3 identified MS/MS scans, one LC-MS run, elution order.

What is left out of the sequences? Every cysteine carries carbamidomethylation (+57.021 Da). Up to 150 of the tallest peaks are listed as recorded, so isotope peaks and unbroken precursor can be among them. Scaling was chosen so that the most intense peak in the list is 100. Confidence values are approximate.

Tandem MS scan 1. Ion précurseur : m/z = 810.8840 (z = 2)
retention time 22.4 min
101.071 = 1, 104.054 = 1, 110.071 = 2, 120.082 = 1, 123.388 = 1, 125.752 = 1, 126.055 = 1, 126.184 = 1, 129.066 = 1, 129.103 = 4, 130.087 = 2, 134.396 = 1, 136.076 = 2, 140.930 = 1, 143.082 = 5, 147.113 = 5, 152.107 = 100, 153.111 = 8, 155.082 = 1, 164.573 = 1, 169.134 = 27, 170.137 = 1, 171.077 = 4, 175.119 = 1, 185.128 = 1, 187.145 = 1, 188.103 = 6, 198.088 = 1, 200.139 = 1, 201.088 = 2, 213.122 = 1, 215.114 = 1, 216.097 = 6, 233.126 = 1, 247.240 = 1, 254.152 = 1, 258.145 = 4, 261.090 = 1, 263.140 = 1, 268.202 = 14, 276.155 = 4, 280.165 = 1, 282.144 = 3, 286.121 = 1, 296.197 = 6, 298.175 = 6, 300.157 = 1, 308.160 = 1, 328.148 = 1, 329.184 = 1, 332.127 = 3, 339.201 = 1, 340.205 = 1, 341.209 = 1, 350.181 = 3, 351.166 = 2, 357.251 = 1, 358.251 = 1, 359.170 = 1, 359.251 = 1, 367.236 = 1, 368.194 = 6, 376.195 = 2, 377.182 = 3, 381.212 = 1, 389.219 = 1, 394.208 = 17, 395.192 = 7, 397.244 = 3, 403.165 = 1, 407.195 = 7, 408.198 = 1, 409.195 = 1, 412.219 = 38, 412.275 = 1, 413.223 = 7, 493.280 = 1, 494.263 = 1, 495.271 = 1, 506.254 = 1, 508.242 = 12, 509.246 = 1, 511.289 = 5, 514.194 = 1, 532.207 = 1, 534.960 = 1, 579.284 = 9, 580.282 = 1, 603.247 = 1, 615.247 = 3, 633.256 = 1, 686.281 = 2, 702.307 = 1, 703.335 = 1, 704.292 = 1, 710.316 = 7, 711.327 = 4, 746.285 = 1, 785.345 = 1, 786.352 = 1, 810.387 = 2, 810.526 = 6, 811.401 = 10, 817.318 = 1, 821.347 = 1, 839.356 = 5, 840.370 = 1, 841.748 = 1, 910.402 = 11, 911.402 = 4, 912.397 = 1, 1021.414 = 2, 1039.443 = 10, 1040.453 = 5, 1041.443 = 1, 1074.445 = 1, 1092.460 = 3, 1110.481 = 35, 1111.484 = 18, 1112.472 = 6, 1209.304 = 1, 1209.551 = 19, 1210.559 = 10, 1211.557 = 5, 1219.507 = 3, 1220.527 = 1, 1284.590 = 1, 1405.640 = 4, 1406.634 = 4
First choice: NTK[+68.0262]VAEAEMATMEK - 99%
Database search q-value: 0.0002
Observed mass: 1619.753 Da
Fragment ions: 104.05 = imm. M, 129.10 = y1-H2O, 130.09 = y1-NH3, 147.11 = y1, 188.10 = a2, 198.09 = b2-H2O, 201.09 = int AE, 216.10 = b2, 258.15 = y2-H2O, 261.09 = int EM, 268.20 = int K[+68.0262]V-CO, 276.16 = y2, 280.17 = int TK[+68.0262]-H2O, 282.14 = int VAE-H2O, 296.20 = int K[+68.0262]V, 298.18 = int TK[+68.0262], 300.16 = int VAE, 332.13 = int AEM, 367.24 = int K[+68.0262]VA, 394.21 = b3-H2O, 395.19 = b3-NH3, 397.24 = int TK[+68.0262]V, 403.17 = int AEMA, 407.20 = y3, 408.20 = y3 M+1, 412.22 = b3, 413.22 = b3 M+1, 493.28 = b4-H2O, 494.26 = b4-NH3, 495.27 = b4-NH3 M+1, 508.24 = y4, 509.25 = y4 M+1, 511.29 = b4, 579.28 = y5, 580.28 = y5 M+1, 703.34 = y12^2, 710.32 = y6, 821.35 = y7-H2O, 839.36 = y7, 910.40 = y8, 911.40 = y8 M+1, 1039.44 = y9, 1040.45 = y9 M+1, 1092.46 = y10-H2O, 1110.48 = y10, 1111.48 = y10 M+1, 1209.55 = y11, 1210.56 = y11 M+1, 1211.56 = y11 M+2

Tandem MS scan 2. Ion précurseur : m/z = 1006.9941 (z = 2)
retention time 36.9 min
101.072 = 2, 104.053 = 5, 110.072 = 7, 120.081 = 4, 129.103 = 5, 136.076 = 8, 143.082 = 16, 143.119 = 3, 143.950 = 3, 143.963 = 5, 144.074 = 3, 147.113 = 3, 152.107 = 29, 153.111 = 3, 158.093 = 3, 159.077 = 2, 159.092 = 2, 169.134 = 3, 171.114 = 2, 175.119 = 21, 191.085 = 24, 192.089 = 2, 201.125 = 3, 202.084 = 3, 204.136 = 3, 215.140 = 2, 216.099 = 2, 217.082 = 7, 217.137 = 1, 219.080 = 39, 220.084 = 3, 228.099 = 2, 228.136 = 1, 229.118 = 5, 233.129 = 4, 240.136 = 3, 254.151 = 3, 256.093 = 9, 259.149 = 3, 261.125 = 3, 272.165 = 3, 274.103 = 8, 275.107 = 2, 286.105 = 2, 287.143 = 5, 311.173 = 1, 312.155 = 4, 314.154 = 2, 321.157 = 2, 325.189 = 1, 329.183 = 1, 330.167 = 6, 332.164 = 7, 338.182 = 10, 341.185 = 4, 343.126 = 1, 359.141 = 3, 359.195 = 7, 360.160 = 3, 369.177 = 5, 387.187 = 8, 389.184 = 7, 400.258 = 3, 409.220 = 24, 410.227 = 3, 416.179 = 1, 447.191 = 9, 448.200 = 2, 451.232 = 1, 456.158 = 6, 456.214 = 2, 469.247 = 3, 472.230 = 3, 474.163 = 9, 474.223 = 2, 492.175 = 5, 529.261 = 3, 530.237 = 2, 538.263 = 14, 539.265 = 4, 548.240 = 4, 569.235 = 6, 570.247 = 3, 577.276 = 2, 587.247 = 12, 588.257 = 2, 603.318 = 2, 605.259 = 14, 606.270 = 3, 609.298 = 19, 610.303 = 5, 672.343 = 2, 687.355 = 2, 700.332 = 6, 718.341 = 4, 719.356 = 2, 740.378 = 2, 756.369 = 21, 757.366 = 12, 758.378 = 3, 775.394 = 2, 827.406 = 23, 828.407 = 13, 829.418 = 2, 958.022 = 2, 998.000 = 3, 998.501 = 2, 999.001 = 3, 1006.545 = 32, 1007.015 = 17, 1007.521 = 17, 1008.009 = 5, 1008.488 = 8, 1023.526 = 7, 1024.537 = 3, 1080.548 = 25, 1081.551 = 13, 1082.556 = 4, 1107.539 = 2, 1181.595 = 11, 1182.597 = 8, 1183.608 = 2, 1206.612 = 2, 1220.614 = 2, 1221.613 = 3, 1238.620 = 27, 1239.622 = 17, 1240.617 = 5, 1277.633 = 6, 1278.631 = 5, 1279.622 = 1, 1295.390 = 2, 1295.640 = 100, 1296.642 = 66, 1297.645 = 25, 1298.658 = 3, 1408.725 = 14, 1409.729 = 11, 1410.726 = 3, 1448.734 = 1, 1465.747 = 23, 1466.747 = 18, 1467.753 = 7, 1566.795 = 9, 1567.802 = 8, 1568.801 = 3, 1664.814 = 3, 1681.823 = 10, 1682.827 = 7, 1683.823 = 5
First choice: SMIDTGIGGTGK[+68.0262]AFAEAYR - 99%
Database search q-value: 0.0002
Observed mass: 2011.974 Da
Fragment ions: 104.05 = imm. M, 120.08 = imm. F, 136.08 = imm. Y, 143.12 = int GI-CO, 158.09 = y1-NH3, 159.08 = int TG, 171.11 = int GI, 175.12 = y1, 191.09 = a2, 192.09 = a2 M+1, 201.13 = int ID-CO, 216.10 = int GGT, 217.08 = int DT, 219.08 = b2, 220.08 = b2 M+1, 228.14 = int GIG, 229.12 = int ID, 254.15 = int GK[+68.0262], 256.09 = int DTG-H2O, 274.10 = int DTG, 275.11 = int DTG M+1, 312.16 = int IDT-H2O, 314.15 = b3-H2O, 321.16 = y2-NH3, 325.19 = int GK[+68.0262]A, 329.18 = int TGIG, 330.17 = int IDT, 332.16 = b3, 338.18 = y2, 360.16 = int MID, 387.19 = int IDTG, 409.22 = y3, 410.23 = y3 M+1, 447.19 = b4, 538.26 = y4, 539.27 = y4 M+1, 548.24 = b5, 587.25 = b6-H2O, 605.26 = b6, 609.30 = y5, 610.30 = y5 M+1, 700.33 = b7-H2O, 718.34 = b7, 756.37 = y6, 757.37 = y6 M+1, 775.39 = y15-NH3^2, 827.41 = y7, 828.41 = y7 M+1, 1023.53 = y8, 1024.54 = y8 M+1, 1080.55 = y9, 1081.55 = y9 M+1, 1082.56 = y9 M+2, 1181.60 = y10, 1182.60 = y10 M+1, 1183.61 = y10 M+2, 1220.61 = y11-H2O, 1221.61 = y11-H2O M+1, 1238.62 = y11, 1239.62 = y11 M+1, 1240.62 = y11 M+2, 1277.63 = y12-H2O, 1278.63 = y12-H2O M+1, 1295.64 = y12, 1296.64 = y12 M+1, 1297.65 = y12 M+2, 1298.66 = y12 M+3, 1408.73 = y13, 1409.73 = y13 M+1, 1410.73 = y13 M+2, 1465.75 = y14, 1466.75 = y14 M+1, 1467.75 = y14 M+2, 1566.80 = y15, 1567.80 = y15 M+1, 1568.80 = y15 M+2, 1681.82 = y16, 1682.83 = y16 M+1, 1683.82 = y16 M+2

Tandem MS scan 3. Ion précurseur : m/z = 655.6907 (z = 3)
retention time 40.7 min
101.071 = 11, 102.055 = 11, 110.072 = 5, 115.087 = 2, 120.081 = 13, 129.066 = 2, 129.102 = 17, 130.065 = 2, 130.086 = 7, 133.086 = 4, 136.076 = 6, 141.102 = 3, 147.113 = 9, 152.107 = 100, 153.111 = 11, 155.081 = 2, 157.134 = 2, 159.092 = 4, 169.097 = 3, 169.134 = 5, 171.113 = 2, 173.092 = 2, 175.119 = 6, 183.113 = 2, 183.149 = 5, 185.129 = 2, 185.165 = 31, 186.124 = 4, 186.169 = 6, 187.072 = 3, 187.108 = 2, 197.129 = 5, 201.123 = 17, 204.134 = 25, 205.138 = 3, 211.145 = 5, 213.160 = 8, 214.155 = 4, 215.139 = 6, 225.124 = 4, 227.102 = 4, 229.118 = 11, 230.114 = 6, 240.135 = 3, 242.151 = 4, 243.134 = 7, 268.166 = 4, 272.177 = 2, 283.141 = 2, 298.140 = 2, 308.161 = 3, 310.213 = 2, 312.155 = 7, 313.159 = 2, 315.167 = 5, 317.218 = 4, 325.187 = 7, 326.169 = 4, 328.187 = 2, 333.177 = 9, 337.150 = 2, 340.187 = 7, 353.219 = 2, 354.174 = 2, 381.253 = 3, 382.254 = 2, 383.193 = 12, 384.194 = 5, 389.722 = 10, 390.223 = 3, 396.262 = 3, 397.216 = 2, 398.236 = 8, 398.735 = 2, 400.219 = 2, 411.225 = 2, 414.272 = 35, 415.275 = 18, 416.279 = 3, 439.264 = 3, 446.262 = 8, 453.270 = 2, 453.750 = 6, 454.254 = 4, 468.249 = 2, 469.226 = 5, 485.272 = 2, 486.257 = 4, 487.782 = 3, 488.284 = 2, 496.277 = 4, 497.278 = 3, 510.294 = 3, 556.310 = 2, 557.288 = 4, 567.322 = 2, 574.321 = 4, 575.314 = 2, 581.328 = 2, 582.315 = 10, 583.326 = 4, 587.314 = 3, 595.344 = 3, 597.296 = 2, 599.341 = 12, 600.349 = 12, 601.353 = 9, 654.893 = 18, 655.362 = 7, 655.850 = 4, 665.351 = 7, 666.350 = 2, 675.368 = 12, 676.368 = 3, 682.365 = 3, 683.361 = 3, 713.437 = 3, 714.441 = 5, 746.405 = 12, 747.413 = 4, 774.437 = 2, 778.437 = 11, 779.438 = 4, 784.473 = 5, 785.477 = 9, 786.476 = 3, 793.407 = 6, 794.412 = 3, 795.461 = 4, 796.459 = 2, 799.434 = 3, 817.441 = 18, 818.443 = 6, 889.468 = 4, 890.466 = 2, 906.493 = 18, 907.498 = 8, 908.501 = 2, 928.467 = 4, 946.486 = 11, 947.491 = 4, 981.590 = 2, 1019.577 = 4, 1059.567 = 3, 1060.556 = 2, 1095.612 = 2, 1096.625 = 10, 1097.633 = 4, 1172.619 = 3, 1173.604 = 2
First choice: IPELEK[+68.0262]QLEAATQLEGK - 99%
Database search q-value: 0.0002
Observed mass: 1964.050 Da
Fragment ions: 101.07 = imm. Q, 102.06 = imm. E, 129.10 = y1-H2O, 130.09 = y1-NH3, 147.11 = y1, 183.15 = a2, 186.12 = y2-H2O, 187.11 = y2-NH3, 204.13 = y2, 205.14 = y2 M+1, 211.15 = b2, 315.17 = y3-H2O, 333.18 = y3, 340.19 = b3, 389.72 = b6^2, 390.22 = b6^2 M+1, 400.22 = y8-H2O^2, 446.26 = y4, 453.27 = b4, 453.75 = b7^2, 454.25 = b7^2 M+1, 469.23 = int PELE, 510.29 = b8^2, 556.31 = y5-H2O, 557.29 = y5-NH3, 574.32 = y5, 582.32 = b5, 665.35 = int PELEK[+68.0262], 666.35 = int PELEK[+68.0262] M+1, 675.37 = y6, 676.37 = y6 M+1, 746.41 = y7, 747.41 = y7 M+1, 778.44 = b6, 779.44 = b6 M+1, 793.41 = int PELEK[+68.0262]Q, 794.41 = int PELEK[+68.0262]Q M+1, 799.43 = y8-H2O, 817.44 = y8, 818.44 = y8 M+1, 889.47 = b7-NH3, 890.47 = b7-NH3 M+1, 906.49 = b7, 907.50 = b7 M+1, 908.50 = b7 M+2, 928.47 = y9-H2O, 946.49 = y9, 947.49 = y9 M+1, 1019.58 = b8, 1059.57 = y10

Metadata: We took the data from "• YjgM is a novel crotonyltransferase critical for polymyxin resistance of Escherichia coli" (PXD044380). The sample was sourced from Escherichia coli. Sample details: material: whole-cell protein; genotype: wild type; extract: crotonyl-lysine peptide enrichment. Protease for the digest: trypsin. Mass spectrometer: Q Exactive. Fragmentation method: HCD.